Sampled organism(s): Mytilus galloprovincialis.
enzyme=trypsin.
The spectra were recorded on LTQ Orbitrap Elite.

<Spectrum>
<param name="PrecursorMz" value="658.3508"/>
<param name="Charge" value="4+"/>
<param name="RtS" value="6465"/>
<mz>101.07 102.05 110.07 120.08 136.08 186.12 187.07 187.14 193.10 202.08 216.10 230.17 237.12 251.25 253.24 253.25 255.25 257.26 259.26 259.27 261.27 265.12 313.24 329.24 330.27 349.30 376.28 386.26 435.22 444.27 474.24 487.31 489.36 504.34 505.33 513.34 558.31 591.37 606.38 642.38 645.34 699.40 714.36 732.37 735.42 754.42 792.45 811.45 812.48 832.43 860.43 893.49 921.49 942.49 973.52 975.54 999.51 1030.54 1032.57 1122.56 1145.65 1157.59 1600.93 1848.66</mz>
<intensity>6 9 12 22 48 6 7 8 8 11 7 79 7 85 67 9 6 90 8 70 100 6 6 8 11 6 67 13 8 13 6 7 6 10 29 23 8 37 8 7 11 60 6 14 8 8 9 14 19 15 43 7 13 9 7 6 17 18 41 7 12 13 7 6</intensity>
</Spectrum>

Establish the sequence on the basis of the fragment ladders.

In neutral form, the 4+ precursor at m/z 658.3508 has a mass of 2629.374 Da.

Reading from the C-terminal end, the y series starts at water plus a proton (19.018):
y1 376.28: +357.26 = K(+229.16)
y2 513.34: +137.06 = H
y3 642.38: +129.04 = E
y4 699.40: +57.02 = G
y5 812.48: +113.08 = L/I
y6 975.54: +163.06 = Y
y7 1032.57: +57.03 = G
y8 1145.65: +113.08 = L/I
MH+ minus the last y ion: 1484.73 = an unassigned stretch

The b ions, taken from the N-terminus, build up from a proton (1.007):
b2 505.33: +504.32 = a gap (could be F + K(+229.16), in either order)
b3 606.38: +101.05 = T
b4 735.42: +129.04 = E
b5 792.45: +57.03 = G
b6 921.49: +129.04 = E
b8 1122.56: +201.07 = a gap (could be N + S, in either order)

b 1122.56 plus y 1145.65 differs from the neutral mass plus two protons by 363.18 = an unassigned stretch

Putting the steps together: <gap 504.32>TEGE<gap 201.07><gap 363.18>LGYLGEHK[TMT6plex]. This is not a full sequence. Read L as L or I.

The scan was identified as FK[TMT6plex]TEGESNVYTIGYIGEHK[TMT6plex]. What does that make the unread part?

FK[TMT6plex] accounts for the 504.32 gap (calc. 504.326).
SN accounts for the 201.07 gap (calc. 201.075).
VYT accounts for the 363.18 gap (calc. 363.179).
Its calculated mass is 2629.379 Da, and the precursor gives 2629.374.

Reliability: secure
Identified fragments: [(102.05, "imm. E"), (110.07, "imm. H"), (120.08, "imm. F"), (136.08, "imm. Y"), (230.17, "tag ion"), (376.28, "y1"), (435.22, "YTIG internal"), (505.33, "b2"), (513.34, "y2"), (606.38, "b3"), (642.38, "y3"), (699.40, "y4"), (735.42, "b4"), (792.45, "b5"), (812.48, "y5"), (893.49, "a6"), (921.49, "b6"), (975.54, "y6"), (1032.57, "y7"), (1122.56, "b8"), (1145.65, "y8")]